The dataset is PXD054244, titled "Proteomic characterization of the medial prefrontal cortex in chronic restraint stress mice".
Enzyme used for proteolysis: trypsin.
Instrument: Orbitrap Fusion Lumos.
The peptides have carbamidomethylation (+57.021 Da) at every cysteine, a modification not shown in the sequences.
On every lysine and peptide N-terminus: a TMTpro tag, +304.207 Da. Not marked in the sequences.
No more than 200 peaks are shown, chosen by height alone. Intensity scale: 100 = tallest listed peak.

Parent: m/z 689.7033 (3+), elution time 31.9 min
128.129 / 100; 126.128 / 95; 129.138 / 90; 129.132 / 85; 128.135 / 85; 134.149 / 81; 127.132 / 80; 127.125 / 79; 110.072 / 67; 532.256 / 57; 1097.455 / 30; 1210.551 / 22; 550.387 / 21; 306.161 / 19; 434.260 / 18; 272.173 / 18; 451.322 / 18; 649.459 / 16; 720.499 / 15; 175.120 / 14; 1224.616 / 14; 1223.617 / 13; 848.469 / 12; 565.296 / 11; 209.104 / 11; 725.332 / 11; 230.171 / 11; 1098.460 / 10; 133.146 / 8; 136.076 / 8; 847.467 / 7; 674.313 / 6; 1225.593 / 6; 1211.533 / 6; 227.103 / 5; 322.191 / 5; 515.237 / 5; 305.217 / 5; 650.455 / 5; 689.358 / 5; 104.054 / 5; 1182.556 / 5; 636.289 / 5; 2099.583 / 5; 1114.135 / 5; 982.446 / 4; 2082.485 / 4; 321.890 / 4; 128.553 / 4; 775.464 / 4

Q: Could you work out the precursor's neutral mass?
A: A neutral mass of 2066.088 Da follows from (m/z − 1.00728) × 3.

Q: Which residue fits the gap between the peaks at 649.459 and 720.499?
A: Gap of 71.040 observed, consistent with residue mass 71.037 for alanine (A).

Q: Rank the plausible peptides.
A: EMCQEDLHAVVK
Assignment confidence: confident

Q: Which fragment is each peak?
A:
- M immonium, 104.054
- H immonium, 110.072
- reporter, 126.128
- reporter, 127.125
- reporter, 127.132
- reporter, 128.129
- reporter, 128.135
- reporter, 129.132
- reporter, 129.138
- reporter, 133.146
- reporter, 134.149
- int. HA, 209.104
- whole tag, 305.217
- int. LHA, 322.191
- b1, 434.260
- y1, 451.322
- y2, 550.387
- b2, 565.296
- y3, 649.459
- b8(2+), 674.313
- y4, 720.499
- b3, 725.332
- b5, 982.446
- b6, 1097.455
- b6 13C, 1098.460
- a7, 1182.556
- b7, 1210.551

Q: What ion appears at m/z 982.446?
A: For m/z 982.446, the assignment is b5: the first 5 residues (EMCQE), charge 1+.

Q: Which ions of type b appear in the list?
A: b1, b2, b3, b5, b6, b7 and b8.

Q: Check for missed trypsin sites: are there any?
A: No.

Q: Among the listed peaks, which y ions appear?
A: y1, y2, y3 and y4.